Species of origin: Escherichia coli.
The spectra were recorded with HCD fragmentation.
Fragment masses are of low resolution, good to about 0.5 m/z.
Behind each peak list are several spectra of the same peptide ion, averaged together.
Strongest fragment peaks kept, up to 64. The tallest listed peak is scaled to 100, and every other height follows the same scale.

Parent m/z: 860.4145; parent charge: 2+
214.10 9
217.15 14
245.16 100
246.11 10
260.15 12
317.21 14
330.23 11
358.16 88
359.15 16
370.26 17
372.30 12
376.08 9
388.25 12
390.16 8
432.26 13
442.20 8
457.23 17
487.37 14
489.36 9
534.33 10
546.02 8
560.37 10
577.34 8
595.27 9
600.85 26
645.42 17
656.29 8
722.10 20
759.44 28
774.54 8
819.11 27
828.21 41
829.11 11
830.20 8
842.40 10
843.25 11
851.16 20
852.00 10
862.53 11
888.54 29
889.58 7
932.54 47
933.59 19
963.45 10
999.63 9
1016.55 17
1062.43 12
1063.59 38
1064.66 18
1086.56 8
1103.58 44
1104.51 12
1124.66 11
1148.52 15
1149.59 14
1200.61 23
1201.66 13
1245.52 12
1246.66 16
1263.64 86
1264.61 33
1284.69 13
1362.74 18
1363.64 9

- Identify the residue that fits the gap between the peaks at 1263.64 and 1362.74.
  The residue mass of valine (V) is 99.07, which matches the gap of 99.10.

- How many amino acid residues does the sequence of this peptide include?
  15 amino acid residues.

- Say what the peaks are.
  260.15 (y(2) +IK) | 388.25 (y(3) +Q) | 487.37 (y(4) +V) | 645.42 (y(6) +GT) | 759.44 (y(7) +N) | 888.54 (y(8) +E) | 1016.55 (y(9) +Q) | 1103.58 (y(10) +S) | 1263.64 (y(11) +C[+57.0215]) | 1362.74 (y(12) +V) | 245.16 (b(2) +DE) | 358.16 (b(3) +L) | 457.23 (b(4) +V) | 370.26 (y(3)-H2O) | 1086.56 (y(10)-NH3) | 217.15 (a(2)) | 330.23 (a(3)) | 359.15 (b(3) isotope) | 889.58 (y(8) isotope) | 1104.51 (y(10) isotope) | 1264.61 (y(11) isotope) | 1363.64 (y(12) isotope)

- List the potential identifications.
  DELVC[+57.0215]SQENGTVQIK
ID confidence: confident

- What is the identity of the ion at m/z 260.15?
  The signal at m/z 260.15 corresponds to y(2), namely the last 2 residues (IK), charge 1+.

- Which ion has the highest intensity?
  The peak at m/z 245.16 is assigned to b(2), which represents the first 2 residues (DE), charge 1+.

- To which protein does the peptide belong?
  Exoribonuclease 2 (rnb, P30850), residues 599 to 613.

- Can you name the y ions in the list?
  y2, y3, y4, y6, y7, y8, y9, y10, y11 and y12.